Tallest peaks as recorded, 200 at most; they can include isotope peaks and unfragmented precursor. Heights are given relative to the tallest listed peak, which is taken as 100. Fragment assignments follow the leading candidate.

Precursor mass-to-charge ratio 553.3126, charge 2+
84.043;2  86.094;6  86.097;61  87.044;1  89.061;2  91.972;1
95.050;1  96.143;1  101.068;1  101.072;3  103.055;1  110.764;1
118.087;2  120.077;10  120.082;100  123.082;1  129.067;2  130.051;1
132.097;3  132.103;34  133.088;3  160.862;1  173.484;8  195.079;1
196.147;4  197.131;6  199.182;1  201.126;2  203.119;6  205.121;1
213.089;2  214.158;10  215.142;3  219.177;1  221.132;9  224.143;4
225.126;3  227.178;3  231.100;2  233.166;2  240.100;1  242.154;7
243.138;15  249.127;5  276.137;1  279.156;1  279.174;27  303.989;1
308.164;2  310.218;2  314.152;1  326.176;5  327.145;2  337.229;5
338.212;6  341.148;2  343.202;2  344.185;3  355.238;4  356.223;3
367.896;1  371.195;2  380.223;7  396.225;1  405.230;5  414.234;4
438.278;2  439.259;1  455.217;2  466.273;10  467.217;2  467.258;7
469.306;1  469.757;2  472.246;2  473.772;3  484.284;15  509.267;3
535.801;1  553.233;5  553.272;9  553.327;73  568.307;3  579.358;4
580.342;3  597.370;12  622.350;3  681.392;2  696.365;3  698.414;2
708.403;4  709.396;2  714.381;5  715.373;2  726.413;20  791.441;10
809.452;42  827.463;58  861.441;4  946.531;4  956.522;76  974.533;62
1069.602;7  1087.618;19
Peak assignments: Imm-L/I (86.10), a1 (101.07), Imm-F (120.08), y1 (132.10), int. IL-CO (199.18), int. ET-H2O (213.09), a2 (214.16), int. LE-CO (215.14), int. TF-CO (221.13), b2-H2O (224.14), b2-NH3 (225.13), int. IL (227.18), int. ET (231.10), b2 (242.15), int. LE (243.14), int. TF (249.13), y2 (279.17), int. IET-H2O (326.18), b3-H2O (337.23), b3-NH3 (338.21), int. IET (344.19), b3 (355.24), int. ILE (356.22), y3 (380.22), b4-H2O (466.27), b4-NH3 (467.26), int. ILEI (469.31), b4 (484.28), y4 (509.27), b5-H2O (579.36), b5-NH3 (580.34), b5 (597.37), y5 (622.35), a6 (698.41), b6-H2O (708.40), b6 (726.41), b7-H2O (809.45), b7 (827.46), a8 (946.53), b8-H2O (956.52), b8 (974.53)
Suggested sequence: QILEIETFI
Match confidence: firm, 99%
Theoretical neutral mass: 1104.6067 Da
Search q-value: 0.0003
Neutral mass: 1104.611 Da
Stretches of unproven order: Q1-I2

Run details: Species: Homo sapiens. The sample: run type: fraction series; strain: SK-N-MC expressing HLA-A*02:01; material: cells; health: Ewing sarcoma; treatment: untreated; extract: HLA class I peptides (bb7.2 immunoprecipitation); fraction: 3. There was no protease digestion in this experiment. Spectrometer: Orbitrap Fusion.